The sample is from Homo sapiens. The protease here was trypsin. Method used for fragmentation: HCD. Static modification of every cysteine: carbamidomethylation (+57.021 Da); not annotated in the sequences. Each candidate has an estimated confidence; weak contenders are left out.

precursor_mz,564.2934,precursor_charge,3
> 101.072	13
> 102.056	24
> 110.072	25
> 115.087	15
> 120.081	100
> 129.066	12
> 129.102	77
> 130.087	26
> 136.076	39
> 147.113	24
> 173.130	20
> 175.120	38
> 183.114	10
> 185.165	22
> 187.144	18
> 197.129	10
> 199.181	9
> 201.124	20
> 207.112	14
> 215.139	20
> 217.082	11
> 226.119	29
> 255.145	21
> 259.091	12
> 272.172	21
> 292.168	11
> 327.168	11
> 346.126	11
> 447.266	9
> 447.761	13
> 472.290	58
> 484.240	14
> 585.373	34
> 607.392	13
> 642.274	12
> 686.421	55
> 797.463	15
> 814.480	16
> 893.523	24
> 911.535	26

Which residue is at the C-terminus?
Arginine [R].

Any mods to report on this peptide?
No modifications to list.

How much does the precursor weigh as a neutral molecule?
A neutral mass of 1689.858 Da follows from (m/z − 1.00728) × 3.

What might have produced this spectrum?
#1 LSSSEEFPQTLSLPR (near certain, 99%)

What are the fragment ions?
immonium Q 101.072, immonium E 102.056, immonium F 120.081, a2 173.130, y1 175.120, b2-18 183.114, internal TL-28 187.144, internal TL-18 197.129, b2 201.124, internal TL 215.139, internal SE 217.082, internal PQ 226.119, y2-17 255.145, internal EE 259.091, y2 272.172, internal PQT 327.168, internal SEE 346.126, y8-18(2+) 447.266, y8-17(2+) 447.761, y4 472.290, y5 585.373, y6 686.421, y7 814.480, y8-18 893.523, y8 911.535

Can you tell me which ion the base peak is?
Ion: immonium F. m/z: 120.081. Corresponds to the immonium ion of phenylalanine.